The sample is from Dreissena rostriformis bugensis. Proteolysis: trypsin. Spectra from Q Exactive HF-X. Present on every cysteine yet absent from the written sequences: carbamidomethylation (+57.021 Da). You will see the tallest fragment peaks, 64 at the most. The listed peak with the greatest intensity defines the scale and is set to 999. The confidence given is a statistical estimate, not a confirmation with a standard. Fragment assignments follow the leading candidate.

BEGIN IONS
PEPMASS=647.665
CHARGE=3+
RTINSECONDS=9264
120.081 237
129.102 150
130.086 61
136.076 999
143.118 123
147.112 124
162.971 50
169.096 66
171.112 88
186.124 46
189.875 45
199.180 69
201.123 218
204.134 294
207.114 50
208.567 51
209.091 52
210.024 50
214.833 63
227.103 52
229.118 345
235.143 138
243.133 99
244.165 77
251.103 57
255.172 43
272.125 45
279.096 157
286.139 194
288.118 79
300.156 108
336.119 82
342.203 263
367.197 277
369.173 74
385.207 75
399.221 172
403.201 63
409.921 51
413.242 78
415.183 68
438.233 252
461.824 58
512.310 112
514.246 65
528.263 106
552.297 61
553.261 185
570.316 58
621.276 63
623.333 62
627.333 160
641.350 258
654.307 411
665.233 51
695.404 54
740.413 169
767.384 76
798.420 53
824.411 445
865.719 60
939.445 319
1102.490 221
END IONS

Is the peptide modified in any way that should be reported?
No reportable modification.

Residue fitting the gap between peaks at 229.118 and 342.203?
Gap: 113.085 | Match: leucine or isoleucine (L/I) | Residue mass: 113.084

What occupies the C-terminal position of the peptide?
That is lysine (K).

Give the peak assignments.
147.112 y1, 204.134 y2, 367.197 y3, 438.233 y4, 553.261 y5, 654.307 y6, 767.384 y7, 824.411 y8, 939.445 y9, 1102.490 y10, 229.118 b2, 342.203 b3, 570.316 b5, 641.350 b6, 740.413 b7, 129.102 y1-H2O, 130.086 y1-NH3, 186.124 y2-H2O, 552.297 b5-H2O, 623.333 b6-H2O, 201.123 a2, 143.118 int AV-CO, 171.112 int AV, 243.133 int EL, 251.103 int YD-CO, 279.096 int YD, 286.139 int DAV, 288.118 int TDA, 300.156 int LDA, 336.119 int YDG, 385.207 int DAVV, 399.221 int LDAV, 136.076 imm(Y)

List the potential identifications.
VELLDAVVYDGLTDAYGK
Estimated confidence: confident, 99%
Runners-up: none in contention

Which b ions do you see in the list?
b2, b3, b5, b6 and b7.

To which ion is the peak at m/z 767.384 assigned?
That's y7 at m/z 767.384, in other words the last 7 residues (LTDAYGK), charge 1+.

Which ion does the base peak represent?
The ion observed at m/z 136.076 is imm(Y). It represents the immonium ion of tyrosine.

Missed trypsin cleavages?
Zero.